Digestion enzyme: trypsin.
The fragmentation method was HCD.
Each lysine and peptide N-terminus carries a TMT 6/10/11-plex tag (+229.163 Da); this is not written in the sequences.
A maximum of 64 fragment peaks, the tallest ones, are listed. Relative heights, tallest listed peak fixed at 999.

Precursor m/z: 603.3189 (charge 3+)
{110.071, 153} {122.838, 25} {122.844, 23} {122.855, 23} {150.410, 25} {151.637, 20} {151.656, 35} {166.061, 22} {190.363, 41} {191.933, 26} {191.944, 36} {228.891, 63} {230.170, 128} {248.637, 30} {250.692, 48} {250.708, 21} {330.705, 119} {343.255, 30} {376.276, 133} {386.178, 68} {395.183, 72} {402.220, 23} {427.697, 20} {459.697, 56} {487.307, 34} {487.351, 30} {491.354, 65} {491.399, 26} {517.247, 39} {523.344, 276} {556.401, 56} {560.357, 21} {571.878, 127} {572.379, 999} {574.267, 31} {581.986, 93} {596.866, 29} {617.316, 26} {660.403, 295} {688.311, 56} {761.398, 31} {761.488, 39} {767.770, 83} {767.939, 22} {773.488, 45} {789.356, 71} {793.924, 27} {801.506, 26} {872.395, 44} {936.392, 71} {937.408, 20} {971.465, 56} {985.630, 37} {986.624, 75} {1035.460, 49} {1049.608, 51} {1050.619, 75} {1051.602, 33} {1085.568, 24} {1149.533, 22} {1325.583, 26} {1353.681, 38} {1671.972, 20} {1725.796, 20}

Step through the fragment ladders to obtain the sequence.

The precursor ion (m/z 603.3189, charge 3+) has a neutral mass of 1806.935 Da.

y ladder (C-terminus first), start = water + proton (19.018):
y1 376.276: +357.258 = K(+229.16)
y2 523.344: +147.068 = F
y3 660.403: +137.059 = H
y4 773.488: +113.085 = L/I
From the last y ion to the intact peptide (MH+): 1034.45 = a gap, left open

b ladder as read from the N-terminus, with a proton (1.007) as the base:
b2 402.220: +401.213 = maybe D + G, after taking off the terminal +229.16; order not shown
b3 517.247: +115.027 = a gap consistent with D
b4 574.267: +57.020 = G
b5 688.311: +114.044 = N
b6 789.356: +101.045 = T
b7 936.392: +147.036 = M(+15.99)
b8 1035.460: +99.068 = V

Result: <401.213><115.027>GNTM[+15.9949]VLHFK, incomplete where a mass is shown. I and L are not distinguished.

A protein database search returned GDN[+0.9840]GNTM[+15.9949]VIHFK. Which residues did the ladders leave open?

- [+229.1629]-GD: calculated 401.211, observed 401.213
- N[+0.9840]: calculated 115.027, observed 115.027
Total: 1806.934 Da calculated, 1806.935 Da from the precursor.

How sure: 99%
Annotation:
* 376.276 = y1 +K
* 523.344 = y2 +F
* 660.403 = y3 +H
* 330.705 = y3++
* 773.488 = y4 +I
* 402.220 = b2 +GD
* 517.247 = b3 +N[+0.9840]
* 574.267 = b4 +G
* 688.311 = b5 +N
* 789.356 = b6 +T
* 936.392 = b7 +M[+15.9949]
* 1035.460 = b8 +V
* 872.395 = b7-CH4SO
* 971.465 = b8-CH4SO
* 581.986 = parent-CH4SO+++
* 110.071 = H immonium
* 230.170 = tag ion